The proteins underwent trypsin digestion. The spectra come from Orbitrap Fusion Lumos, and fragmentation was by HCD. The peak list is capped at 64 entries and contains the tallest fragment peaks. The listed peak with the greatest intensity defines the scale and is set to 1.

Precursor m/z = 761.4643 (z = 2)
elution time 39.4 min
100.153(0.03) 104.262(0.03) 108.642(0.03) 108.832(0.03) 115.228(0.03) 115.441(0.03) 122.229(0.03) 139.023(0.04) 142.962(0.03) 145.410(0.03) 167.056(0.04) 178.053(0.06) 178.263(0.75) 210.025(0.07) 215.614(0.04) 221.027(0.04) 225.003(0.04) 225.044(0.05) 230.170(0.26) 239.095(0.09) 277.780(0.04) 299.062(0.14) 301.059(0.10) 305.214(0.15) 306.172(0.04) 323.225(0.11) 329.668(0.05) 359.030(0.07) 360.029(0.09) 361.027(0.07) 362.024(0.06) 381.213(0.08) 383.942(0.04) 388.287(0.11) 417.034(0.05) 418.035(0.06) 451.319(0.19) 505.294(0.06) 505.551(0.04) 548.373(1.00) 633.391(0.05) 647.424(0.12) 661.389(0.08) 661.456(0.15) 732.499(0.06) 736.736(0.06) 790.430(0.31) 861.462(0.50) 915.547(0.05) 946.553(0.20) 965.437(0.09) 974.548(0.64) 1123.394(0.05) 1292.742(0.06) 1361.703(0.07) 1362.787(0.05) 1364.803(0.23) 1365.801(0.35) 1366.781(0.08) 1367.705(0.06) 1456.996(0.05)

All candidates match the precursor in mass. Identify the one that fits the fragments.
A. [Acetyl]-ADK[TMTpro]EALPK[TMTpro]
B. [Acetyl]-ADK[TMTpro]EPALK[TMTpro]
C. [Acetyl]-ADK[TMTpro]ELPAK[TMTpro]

A.

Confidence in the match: 99%
Peak annotations: y2 at 548.37, b6 at 974.55, b5 at 861.46, b4 at 790.43, a6 at 946.55, y1 at 451.32, whole tag at 305.21, y3 at 661.46, y6++ at 647.42, b3 at 661.39, y4 at 732.50, a3 at 633.39